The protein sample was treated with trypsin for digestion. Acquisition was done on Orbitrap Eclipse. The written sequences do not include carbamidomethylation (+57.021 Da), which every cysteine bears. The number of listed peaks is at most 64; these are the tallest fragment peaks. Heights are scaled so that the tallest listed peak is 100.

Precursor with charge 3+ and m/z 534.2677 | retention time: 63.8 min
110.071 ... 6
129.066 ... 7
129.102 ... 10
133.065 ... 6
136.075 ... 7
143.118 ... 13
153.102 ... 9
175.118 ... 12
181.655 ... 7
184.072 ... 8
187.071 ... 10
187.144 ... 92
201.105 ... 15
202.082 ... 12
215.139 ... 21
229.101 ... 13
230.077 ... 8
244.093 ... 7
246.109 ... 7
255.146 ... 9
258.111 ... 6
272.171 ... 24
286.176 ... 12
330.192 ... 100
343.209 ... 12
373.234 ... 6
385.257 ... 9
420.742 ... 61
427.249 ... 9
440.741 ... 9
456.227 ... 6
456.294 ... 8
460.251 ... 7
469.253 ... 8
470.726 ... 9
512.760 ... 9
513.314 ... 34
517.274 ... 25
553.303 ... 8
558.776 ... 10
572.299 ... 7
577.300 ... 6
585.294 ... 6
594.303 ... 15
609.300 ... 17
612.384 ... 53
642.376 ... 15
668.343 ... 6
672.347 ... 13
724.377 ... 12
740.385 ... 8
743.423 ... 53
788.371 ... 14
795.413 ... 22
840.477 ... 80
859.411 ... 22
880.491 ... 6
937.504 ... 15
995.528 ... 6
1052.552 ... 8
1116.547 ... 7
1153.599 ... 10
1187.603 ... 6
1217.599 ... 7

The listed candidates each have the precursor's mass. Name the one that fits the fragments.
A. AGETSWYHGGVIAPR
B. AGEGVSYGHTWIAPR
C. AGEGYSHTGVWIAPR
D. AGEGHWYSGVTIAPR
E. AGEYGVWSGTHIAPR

B
Matched b and y ions: 8 for A, 15 for B, 8 for C, 7 for D and 8 for E.

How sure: 0.99
Assignments:
- 110.071: imm. H
- 129.066: b2
- 136.075: imm. Y
- 175.118: y1
- 244.093: int(GEG)
- 255.146: y2-17
- 258.111: b3
- 272.171: y2
- 343.209: y3
- 440.741: y7(2+)
- 456.294: y4
- 460.251: y8-18(2+)
- 469.253: y8(2+)
- 585.294: y10-18(2+)
- 594.303: y10(2+)
- 642.376: y5
- 672.347: y12(2+)
- 743.423: y6
- 880.491: y7
- 937.504: y8
- 1187.603: y10
Likely also present: TIAVTGSIATDHLM[+15.9949]R, charge 3, m/z 534.62; its peaks: b2 215.139, b3 286.176, y4 572.299, y6 788.371, y7 859.411, y10 1116.547, y11 1217.599